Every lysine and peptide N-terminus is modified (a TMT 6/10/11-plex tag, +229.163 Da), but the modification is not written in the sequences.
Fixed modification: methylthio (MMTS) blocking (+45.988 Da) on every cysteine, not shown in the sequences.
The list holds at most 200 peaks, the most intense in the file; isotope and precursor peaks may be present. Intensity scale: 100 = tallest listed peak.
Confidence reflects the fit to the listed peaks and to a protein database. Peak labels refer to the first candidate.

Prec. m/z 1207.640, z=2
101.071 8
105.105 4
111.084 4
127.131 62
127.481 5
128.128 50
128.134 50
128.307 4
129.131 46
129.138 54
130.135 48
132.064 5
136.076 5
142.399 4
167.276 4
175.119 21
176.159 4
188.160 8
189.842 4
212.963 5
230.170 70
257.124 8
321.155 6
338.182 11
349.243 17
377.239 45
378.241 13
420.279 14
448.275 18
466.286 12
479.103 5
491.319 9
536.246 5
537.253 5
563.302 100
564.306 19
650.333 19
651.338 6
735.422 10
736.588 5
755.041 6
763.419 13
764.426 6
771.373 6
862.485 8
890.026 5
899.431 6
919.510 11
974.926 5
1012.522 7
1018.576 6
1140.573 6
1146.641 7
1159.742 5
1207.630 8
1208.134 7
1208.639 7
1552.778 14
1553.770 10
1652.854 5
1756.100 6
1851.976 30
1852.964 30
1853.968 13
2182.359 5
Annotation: 175.119: y1 +R, 338.182: y2 +Y, 771.373: y6, 899.431: y7 +Q, 1012.522: y8 +L, 1140.573: y9 +Q, 1552.778: y13, 1851.976: y16 +SLV, 377.239: b1 +F, 448.275: b2 +A, 563.302: b3 +N[Deamidated], 650.333: b4 +S, 763.419: b5 +L, 862.485: b6 +V, 919.510: b7 +G, 1018.576: b8 +V, 1146.641: b9 +Q, 321.155: y2-NH3, 536.246: y4-NH3, 349.243: a1, 420.279: a2, 735.422: a5, 1207.630: parent²⁺, 257.124: internal QQ, 101.071: Q immonium, 136.076: Y immonium, 230.170: tag ion, 127.131: reporter ion, 128.128: reporter ion, 128.134: reporter ion, 129.131: reporter ion, 129.138: reporter ion, 130.135: reporter ion, 378.241: b1+i, 564.306: b3+i, 651.338: b4+i, 764.426: b5+i, 1208.134: parent²⁺+i, 1208.639: parent²⁺+2i, 1553.770: y13+i, 1852.964: y16+i, 1853.968: y16+2i
Matches: {"FAN[Deamidated]SLVGVQQQLQAFNTYR": "99%"}
PTMs: deamidation on N3 | Formula: C106[13C]4H169N28[15N]O32 | Calculated monoisotopic mass: 2413.2593 Da | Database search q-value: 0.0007 | Protein: Spectrin beta chain (SPTBN1, G1SN11) | Organism: Oryctolagus cuniculus | Measured neutral mass: 2413.265 Da | Stretches of unproven order: A14-T17

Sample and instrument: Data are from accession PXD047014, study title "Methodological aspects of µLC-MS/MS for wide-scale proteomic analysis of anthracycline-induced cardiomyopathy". Organism(s): Oryctolagus cuniculus. Conditions of this sample: strain: New Zealand White; material: left ventricular myocardium; tmt channels: daunorubicin-treated and saline control, 3 animals each. Protein cleavage by trypsin. The measurements used Q Exactive as the mass spectrometer and HCD for fragmentation.